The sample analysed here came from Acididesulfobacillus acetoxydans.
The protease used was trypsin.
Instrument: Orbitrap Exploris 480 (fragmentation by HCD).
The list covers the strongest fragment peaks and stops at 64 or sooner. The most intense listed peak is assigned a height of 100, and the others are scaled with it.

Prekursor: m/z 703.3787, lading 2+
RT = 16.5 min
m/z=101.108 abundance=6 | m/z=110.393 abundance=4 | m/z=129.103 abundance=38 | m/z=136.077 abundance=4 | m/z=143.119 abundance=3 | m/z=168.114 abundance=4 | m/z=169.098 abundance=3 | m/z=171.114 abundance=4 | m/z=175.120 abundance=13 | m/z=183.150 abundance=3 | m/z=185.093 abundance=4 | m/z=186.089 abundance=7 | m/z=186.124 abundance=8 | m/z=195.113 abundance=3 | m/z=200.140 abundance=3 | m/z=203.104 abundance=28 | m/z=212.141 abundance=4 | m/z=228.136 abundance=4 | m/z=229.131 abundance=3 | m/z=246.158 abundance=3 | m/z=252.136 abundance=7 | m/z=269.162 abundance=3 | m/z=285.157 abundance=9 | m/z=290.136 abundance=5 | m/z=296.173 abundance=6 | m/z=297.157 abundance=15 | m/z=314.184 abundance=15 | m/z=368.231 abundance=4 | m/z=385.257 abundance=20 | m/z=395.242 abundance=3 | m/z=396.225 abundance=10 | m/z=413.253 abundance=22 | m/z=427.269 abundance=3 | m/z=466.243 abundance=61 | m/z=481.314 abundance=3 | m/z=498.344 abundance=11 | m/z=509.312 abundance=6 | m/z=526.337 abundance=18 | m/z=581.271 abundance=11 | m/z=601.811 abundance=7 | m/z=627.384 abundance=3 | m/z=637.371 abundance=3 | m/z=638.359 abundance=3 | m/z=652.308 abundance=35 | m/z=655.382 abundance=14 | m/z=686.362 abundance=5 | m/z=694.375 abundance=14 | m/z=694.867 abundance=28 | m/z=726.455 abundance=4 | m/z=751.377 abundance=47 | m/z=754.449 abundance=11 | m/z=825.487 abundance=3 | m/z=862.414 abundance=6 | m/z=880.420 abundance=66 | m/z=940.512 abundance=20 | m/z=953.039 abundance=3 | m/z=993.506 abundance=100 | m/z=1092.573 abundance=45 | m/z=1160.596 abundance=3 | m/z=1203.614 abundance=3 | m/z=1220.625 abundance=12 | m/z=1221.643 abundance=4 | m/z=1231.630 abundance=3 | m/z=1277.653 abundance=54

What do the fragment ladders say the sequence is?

A neutral mass of 1404.743 Da follows from the precursor at m/z 703.3787 with charge 2+.

y ladder, read from the C-terminal end, beginning with water plus a proton (19.018):
y1 175.120: +156.102 = R
y2 246.158: +71.038 = A
y4 466.243: +220.085 = a gap, perhaps G + Y
y5 581.271: +115.028 = D
y6 652.308: +71.037 = A
y7 751.377: +99.069 = V
y8 880.420: +129.043 = E
y9 993.506: +113.086 = L/I
y10 1092.573: +99.067 = V
y11 1220.625: +128.052 = Q
y12 1277.653: +57.028 = G
Whole peptide (MH+) minus the last y ion: 128.10 = K

b ladder as read from the N-terminus, with a proton (1.007) as the base:
b2 186.124: +185.117 = a gap, perhaps G + K
b3 314.184: +128.060 = Q
b4 413.253: +99.069 = V
b5 526.337: +113.084 = L/I
b6 655.382: +129.045 = E
b7 754.449: +99.067 = V
b8 825.487: +71.038 = A
b9 940.512: +115.025 = D
b11 1160.596: +220.084 = a gap, perhaps G + Y
b12 1231.630: +71.034 = A
End of the b ladder to MH+ - H2O: 156.11 = R

From these steps alone: KGQVLEVAD<220.084>AR. Each L may be isoleucine.

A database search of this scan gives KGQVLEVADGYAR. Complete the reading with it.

The gap of 220.084 is GY, calculated 220.085.
Total: 1404.736 Da calculated, 1404.743 Da from the precursor.

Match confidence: secure
Ion assignments: y9 at 993.506, y8 at 880.420, y4 at 466.243, y12 at 1277.653, y7 at 751.377, y10 at 1092.573, y6 at 652.308, precursor-NH3++ at 694.867, b4 at 413.253, b9 at 940.512, a4 at 385.257, b5 at 526.337, b3 at 314.184, b3-NH3 at 297.157, precursor-H2O++ at 694.375, b6 at 655.382, y1 at 175.120, y11 at 1220.625, y5 at 581.271, b7 at 754.449, a5 at 498.344, b4-NH3 at 396.225, int. GQV at 285.157, b2 at 186.124, int. GQ at 186.089, y11-H2O++ at 601.811, b3-H2O at 296.173, a1 at 101.108, y8-H2O at 862.414, b5-NH3 at 509.312, imm(Y) at 136.077, int. QV at 228.136, b2-H2O at 168.114, a7 at 726.455, int. VA at 171.114, b8 at 825.487, b12 at 1231.630, b6-NH3 at 638.359, int. VA-CO at 143.119, b11 at 1160.596, y2-NH3 at 229.131, b6-H2O at 637.371, int. QV-CO at 200.140, y2 at 246.158, b4-H2O at 395.242, b2-NH3 at 169.098, a6 at 627.384, y11-NH3 at 1203.614